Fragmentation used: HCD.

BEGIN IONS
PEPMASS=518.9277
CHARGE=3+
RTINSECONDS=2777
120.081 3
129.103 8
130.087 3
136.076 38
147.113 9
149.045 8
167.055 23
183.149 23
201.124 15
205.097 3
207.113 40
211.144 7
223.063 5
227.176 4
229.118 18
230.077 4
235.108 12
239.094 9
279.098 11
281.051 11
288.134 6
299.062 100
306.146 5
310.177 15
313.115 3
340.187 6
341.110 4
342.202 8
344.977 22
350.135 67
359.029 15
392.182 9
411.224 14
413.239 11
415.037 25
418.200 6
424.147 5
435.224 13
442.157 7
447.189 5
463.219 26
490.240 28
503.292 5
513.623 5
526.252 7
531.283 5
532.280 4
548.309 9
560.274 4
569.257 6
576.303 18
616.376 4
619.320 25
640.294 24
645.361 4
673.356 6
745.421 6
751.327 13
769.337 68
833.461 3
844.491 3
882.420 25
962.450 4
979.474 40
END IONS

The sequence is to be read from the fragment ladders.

The precursor ion (m/z 518.9277, charge 3+) has a neutral mass of 1553.761 Da.

The y ions, taken from the C-terminus, build up from water plus a proton (19.018):
y1 147.113: +128.095 = K
y2 310.177: +163.064 = Y
y3 411.224: +101.047 = T
y4 526.252: +115.028 = D
y5 640.294: +114.042 = N
y6 769.337: +129.043 = E
y7 882.420: +113.083 = L/I
y8 979.474: +97.054 = P
Difference between MH+ and the last y ion: 575.29 = residues left unassigned

With a proton (1.007) as the starting point, the b ladder from the N-terminus reads:
b2 235.108: +234.101 = possibly A + Y, or F + S, or H + P
b3 350.135: +115.027 = D
b4 463.219: +113.084 = L/I
b5 576.303: +113.084 = L/I
b6 673.356: +97.053 = P

Reading, N- to C-terminus: <gap 234.101>DLLPLENDTYK (unresolved stretches are given as masses). L = Leu or Ile.

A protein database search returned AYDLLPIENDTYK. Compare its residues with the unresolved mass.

Gap 234.101 -> AY (234.100)
The peptide's calculated mass is 1553.761 Da.

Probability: 99%
Fragment ions:
769.337: y6
350.135: b3
207.113: a2
979.474: y8
136.076: imm Y
490.240: y8^2
463.219: b4
882.420: y7
640.294: y5
183.149: int(LP-CO)
229.118: int(DL)
576.303: b5
201.124: int(DL-CO)
310.177: y2
411.224: y3
435.224: a4
751.327: y6-H2O
235.108: b2
279.098: int(YD)
548.309: a5
392.182: int(YDL)
147.113: y1
129.103: y1-H2O
342.202: int(DLL)
526.252: y4
211.144: int(LP)
569.257: int(PIEND)
673.356: b6
340.187: int(PIE)
645.361: a6
962.450: y8-NH3
227.176: int(LL)
230.077: int(ND)
130.087: y1-NH3